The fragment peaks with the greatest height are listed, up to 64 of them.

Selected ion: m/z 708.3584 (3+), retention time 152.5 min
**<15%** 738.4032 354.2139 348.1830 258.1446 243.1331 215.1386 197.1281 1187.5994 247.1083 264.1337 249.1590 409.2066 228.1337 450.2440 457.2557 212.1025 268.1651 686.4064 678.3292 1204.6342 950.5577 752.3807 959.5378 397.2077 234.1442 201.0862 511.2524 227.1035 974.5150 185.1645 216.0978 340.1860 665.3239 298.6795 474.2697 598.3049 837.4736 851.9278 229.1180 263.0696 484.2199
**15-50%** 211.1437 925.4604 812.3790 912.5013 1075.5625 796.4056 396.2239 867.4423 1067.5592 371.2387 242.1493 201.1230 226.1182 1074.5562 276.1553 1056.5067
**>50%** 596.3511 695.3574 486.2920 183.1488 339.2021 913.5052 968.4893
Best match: LFGDVSEELPAAATADELFK
ID confidence: possible
Next best: EAVQEPFNEQLVVELYSK at M+1 (unlikely)
Matched peaks (first sequence): y15++ 796.41

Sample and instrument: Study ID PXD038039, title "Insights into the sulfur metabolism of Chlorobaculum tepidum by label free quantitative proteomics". The sample comes from Chlorobaculum tepidum TLS. Digestion of the proteins employed trypsin. The experiment used HCD for fragmentation.